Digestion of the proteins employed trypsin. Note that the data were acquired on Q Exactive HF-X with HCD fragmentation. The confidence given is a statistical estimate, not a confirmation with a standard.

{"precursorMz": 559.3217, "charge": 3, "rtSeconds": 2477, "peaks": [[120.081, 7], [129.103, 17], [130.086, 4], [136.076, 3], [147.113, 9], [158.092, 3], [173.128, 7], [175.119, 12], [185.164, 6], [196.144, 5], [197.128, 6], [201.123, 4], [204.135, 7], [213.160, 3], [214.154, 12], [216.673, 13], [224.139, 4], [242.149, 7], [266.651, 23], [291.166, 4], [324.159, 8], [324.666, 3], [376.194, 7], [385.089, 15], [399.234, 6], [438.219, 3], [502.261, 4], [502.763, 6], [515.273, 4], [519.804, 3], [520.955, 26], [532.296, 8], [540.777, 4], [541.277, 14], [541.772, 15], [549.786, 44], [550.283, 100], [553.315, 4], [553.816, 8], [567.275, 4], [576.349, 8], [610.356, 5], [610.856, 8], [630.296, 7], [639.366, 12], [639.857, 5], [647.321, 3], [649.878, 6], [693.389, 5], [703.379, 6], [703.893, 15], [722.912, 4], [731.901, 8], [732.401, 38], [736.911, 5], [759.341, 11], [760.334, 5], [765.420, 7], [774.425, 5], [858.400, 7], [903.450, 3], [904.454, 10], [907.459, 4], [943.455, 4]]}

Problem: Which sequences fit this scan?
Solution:
1. IREPRTTALIFSSGK, 99%

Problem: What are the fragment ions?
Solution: 120.081 (F immonium); 129.103 (y1-H2O); 130.086 (y1-NH3); 147.113 (y1); 204.135 (y2); 291.166 (y3); 399.234 (b3); 519.804 (b9^2+); 553.315 (parent-H2O^3+); 576.349 (b10^2+); 639.366 (y12^2+); 649.878 (b11^2+); 693.389 (b12^2+); 703.893 (y13^2+); 736.911 (b13^2+); 765.420 (b14^2+)

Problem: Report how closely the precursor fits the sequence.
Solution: Calculated m/z: 559.3212; error: +0.9 ppm.

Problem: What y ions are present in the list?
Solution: y1, y2, y3, y12 and y13.